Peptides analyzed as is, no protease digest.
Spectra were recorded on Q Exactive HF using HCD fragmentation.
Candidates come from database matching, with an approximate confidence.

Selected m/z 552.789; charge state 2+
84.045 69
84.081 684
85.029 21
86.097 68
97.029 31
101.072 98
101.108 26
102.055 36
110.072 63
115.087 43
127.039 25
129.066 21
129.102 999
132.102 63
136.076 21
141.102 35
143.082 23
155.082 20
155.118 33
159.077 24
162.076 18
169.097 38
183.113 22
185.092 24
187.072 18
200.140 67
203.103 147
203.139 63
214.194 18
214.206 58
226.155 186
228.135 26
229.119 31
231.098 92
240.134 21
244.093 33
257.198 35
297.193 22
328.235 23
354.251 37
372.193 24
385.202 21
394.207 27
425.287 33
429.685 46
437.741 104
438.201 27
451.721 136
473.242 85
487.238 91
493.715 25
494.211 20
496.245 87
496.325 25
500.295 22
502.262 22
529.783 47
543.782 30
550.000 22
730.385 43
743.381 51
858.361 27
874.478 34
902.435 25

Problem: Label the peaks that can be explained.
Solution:
m/z 132.102: y(1) +L
m/z 203.139: y(2) +A
m/z 874.478: y(8)
m/z 437.741: y(8)++
m/z 502.262: y(9)++ +E
m/z 231.098: b(2) +TE
m/z 730.385: b(6)
m/z 394.207: b(7)++ +G
m/z 902.435: b(8) +D
m/z 451.721: b(8)++
m/z 487.238: b(9)++ +A
m/z 385.202: b(7)-H2O++
m/z 203.103: a(2)
m/z 543.782: p-H2O++
m/z 244.093: GDA internal
m/z 500.295: QRSK internal
m/z 84.045: E-H2O immonium
m/z 84.081: K-NH3 immonium
m/z 86.097: L/I immonium
m/z 101.072: Q immonium
m/z 101.108: K immonium
m/z 102.055: E immonium

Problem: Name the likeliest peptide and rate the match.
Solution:
1. TEQRSKGDAL: almost certain

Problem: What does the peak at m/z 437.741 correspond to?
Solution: m/z: 437.741 | Ion: y(8)++ | Description: the last 8 residues (QRSKGDAL), charge 2+

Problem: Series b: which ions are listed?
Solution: b2, b6, b7, b8 and b9.

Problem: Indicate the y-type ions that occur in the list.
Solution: y1, y2, y8 and y9.

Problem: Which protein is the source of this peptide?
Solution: BAR/IMD domain-containing adapter protein 2 (BAIAP2, Q9UQB8), residues 125 to 134.